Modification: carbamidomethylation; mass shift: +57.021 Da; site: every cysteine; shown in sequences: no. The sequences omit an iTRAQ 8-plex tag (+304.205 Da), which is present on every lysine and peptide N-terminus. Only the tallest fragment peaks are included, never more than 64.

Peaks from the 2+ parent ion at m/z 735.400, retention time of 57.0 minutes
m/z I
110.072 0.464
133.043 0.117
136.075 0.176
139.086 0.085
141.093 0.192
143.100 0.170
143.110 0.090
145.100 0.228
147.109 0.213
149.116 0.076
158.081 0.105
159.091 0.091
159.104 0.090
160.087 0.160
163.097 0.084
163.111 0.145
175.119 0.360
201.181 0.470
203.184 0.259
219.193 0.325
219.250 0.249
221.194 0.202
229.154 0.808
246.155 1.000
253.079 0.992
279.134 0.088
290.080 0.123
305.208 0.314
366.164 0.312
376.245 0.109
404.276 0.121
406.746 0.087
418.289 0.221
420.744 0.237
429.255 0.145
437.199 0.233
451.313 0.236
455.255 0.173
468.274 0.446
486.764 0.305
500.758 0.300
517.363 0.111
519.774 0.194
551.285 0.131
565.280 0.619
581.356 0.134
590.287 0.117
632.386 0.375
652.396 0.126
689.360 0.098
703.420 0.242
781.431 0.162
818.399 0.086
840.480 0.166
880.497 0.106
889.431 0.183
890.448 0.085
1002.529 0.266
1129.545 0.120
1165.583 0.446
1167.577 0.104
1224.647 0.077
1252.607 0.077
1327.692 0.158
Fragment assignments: y1 175.119, y2 246.155, y6 590.287, y7 689.360, y8 818.399, y9 889.431, y10 1002.529, b1 468.274, b2 581.356, b3 652.396, b4 781.431, b5 880.497, b9 1224.647, imm. Y 136.075
Ranking: {"YLAEVATGDAR": "99%"}
Chemical formula: C57[13C]7H104N17[15N]O21; Calculated mass: 1468.7829 Da; Bond coverage: 7 of 10; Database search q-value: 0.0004; Protein: 14-3-3 protein zeta (C7M84_000361, A0A423TWV0); Protein positions: 129-139

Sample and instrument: The sample was obtained from Penaeus vannamei. The proteins underwent trypsin digestion. The instrument was Q Exactive HF.